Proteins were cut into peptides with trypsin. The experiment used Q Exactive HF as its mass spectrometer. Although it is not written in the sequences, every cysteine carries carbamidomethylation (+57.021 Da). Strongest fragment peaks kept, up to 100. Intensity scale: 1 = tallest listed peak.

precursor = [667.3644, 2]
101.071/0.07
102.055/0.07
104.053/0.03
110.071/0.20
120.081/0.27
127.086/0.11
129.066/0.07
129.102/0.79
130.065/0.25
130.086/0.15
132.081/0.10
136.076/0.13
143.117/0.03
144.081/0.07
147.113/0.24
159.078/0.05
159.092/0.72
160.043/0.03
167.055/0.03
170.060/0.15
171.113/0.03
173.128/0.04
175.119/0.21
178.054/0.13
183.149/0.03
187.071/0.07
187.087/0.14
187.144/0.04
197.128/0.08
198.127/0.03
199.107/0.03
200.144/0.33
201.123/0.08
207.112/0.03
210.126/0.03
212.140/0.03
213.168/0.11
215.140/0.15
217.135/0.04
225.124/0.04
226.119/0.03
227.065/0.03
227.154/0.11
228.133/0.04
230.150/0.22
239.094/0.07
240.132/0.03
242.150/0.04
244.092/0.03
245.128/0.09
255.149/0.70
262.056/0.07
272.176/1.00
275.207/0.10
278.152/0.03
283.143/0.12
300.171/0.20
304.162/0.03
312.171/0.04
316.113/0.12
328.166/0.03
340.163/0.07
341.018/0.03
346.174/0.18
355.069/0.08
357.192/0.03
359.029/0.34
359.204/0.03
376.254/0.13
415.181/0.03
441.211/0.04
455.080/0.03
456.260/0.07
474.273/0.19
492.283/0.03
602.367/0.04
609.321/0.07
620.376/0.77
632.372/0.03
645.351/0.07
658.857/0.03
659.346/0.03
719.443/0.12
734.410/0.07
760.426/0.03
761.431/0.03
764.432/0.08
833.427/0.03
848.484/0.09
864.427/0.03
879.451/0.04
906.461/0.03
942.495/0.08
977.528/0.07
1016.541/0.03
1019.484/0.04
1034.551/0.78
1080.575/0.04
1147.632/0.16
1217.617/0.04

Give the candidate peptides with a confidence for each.
WLGEEVPFTKK
How sure: 99%

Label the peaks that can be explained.
immonium E at 102.055, immonium F at 120.081, y1-H2O at 129.102, y1-NH3 at 130.086, y1 at 147.113, immonium W at 159.092, a2 at 272.176, y2 at 275.207, b2 at 300.171, int. GEE at 316.113, int. PFT-H2O at 328.166, int. PFT at 346.174, b3 at 357.192, y3 at 376.254, int. GEEV at 415.181, int. PFTK at 474.273, y5-H2O at 602.367, y5 at 620.376, y6 at 719.443, y7 at 848.484, y8 at 977.528, y9-H2O at 1016.541, y9 at 1034.551, y10 at 1147.632

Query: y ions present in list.
y1, y2, y3, y5, y6, y7, y8, y9 and y10.

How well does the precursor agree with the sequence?
The expected m/z is 667.3612, making the error +4.8 ppm.